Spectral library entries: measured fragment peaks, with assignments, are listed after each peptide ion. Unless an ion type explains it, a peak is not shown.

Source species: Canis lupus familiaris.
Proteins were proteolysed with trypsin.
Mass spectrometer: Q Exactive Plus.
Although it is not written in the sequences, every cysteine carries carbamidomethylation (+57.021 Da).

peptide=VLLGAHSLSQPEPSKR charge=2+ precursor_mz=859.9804
- 175.119(588) <y1>
- 185.165(359) <a2>
- 209.103(60) <int AH>
- 213.160(498) <b2>
- 225.098(112) <int HS>
- 266.125(74) <int GAH>
- 353.156(65) <int GAHS>
- 355.233(83) <int LLGA>
- 379.209(65) <int LGAH>
- 390.243(53) <y3>
- 426.307(99) <a5>
- 454.302(74) <b5>
- 487.298(855) <y4>
- 563.366(254) <a6>
- 591.362(283) <b6>
- 624.328(171) <y11-H2O^2>
- 633.332(518) <y11^2>
- 650.398(55) <a7>
- 668.857(97) <y12^2>
- 678.393(221) <b7>
- 688.856(72) <y13-NH3^2>
- 697.363(322) <y13^2>
- 713.394(982) <y6>
- 744.895(120) <y14-H2O^2>
- 753.904(599) <y14^2>
- 773.470(119) <b8-H2O>
- 791.475(138) <b8>
- 801.936(52) <y15-NH3^2>
- 810.446(129) <y15^2>
- 841.455(209) <y7>
- 850.976(350) <p-H2O^2>
- 878.513(89) <b9>
- 928.484(690) <y8>
- 1006.571(184) <b10>
- 1041.569(484) <y9>
- 1110.597(63) <y10-H2O>
- 1128.600(1000) <y10>
- 1232.668(113) <b12>
- 1265.661(558) <y11>
- 1393.720(379) <y13>
- 1506.808(165) <y14>
- 1544.849(61) <b15>
Match probability: 99%

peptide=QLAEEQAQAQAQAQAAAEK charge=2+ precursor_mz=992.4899
- 147.113(313) <y1>
- 200.103(319) <int QA>
- 201.087(803) <int AE>
- 214.155(703) <a2>
- 242.150(541) <b2>
- 258.109(262) <int EQ>
- 258.145(303) <y2-H2O>
- 259.092(261) <int EE>
- 271.140(206) <int AQA>
- 276.155(262) <y2>
- 313.187(484) <b3>
- 328.162(376) <int QAQ>
- 330.129(369) <int AEE>
- 342.175(163) <int AQAA>
- 347.193(447) <y3>
- 369.139(268) <int EEQ-H2O>
- 387.150(179) <int EEQ>
- 399.198(233) <int QAQA>
- 418.229(550) <y4>
- 424.219(284) <b4-H2O>
- 425.203(378) <b4-NH3>
- 442.230(271) <b4>
- 458.188(185) <int AEEQ>
- 489.267(613) <y5>
- 553.263(271) <b5-H2O>
- 554.249(317) <b5-NH3>
- 571.272(196) <b5>
- 617.325(402) <y6>
- 681.319(151) <b6-H2O>
- 682.308(179) <b6-NH3>
- 688.362(690) <y7>
- 752.359(178) <b7-H2O>
- 753.343(381) <b7-NH3>
- 816.422(377) <y8>
- 887.458(785) <y9>
- 952.442(184) <b9-NH3>
- 983.485(240) <p-H2O^2>
- 983.974(163) <p-NH3^2>
- 1015.518(515) <y10>
- 1086.554(1000) <y11>
- 1214.610(450) <y12>
- 1285.649(719) <y13>
- 1396.681(179) <y14-NH3>
- 1413.716(221) <y14>
- 1542.752(237) <y15>
- 1671.800(223) <y16>
- 1742.827(196) <y17>
Match probability: 99%

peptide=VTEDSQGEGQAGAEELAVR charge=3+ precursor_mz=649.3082
- 159.077(72) <int GE-CO>
- 171.113(63) <int AV>
- 173.129(429) <a2>
- 175.119(510) <y1>
- 186.087(249) <int QG>
- 187.071(183) <int GE>
- 201.087(83) <int AE>
- 201.123(259) <b2>
- 216.098(90) <int SQ>
- 231.097(128) <int TE>
- 274.188(140) <y2>
- 312.155(123) <b3-H2O>
- 345.225(248) <y3>
- 346.124(80) <int TED>
- 445.193(63) <b4>
- 458.308(342) <y4>
- 513.272(63) <y10-H2O^2>
- 587.350(453) <y5>
- 642.279(89) <b6-H2O>
- 660.284(64) <b6>
- 716.393(489) <y6>
- 787.432(261) <y7>
- 844.452(1000) <y8>
- 915.490(593) <y9>
- 1083.538(189) <y11-NH3>
- 1100.568(89) <y11>
Match probability: 99%

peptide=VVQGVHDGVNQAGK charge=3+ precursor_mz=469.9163
- 101.071(252) <imm Q>
- 110.072(912) <imm H>
- 129.102(390) <y1-H2O>
- 147.113(227) <y1>
- 171.149(1000) <a2>
- 199.144(171) <b2>
- 204.134(355) <y2>
- 275.172(209) <y3>
- 285.155(153) <int VQG>
- 517.273(103) <y5>
- 673.364(138) <y7>
- 788.387(205) <y8>
- 925.447(454) <y9>
- 1081.546(82) <y11>
- 1192.574(308) <y12-NH3>
- 1308.654(55) <y13>
Match probability: 99%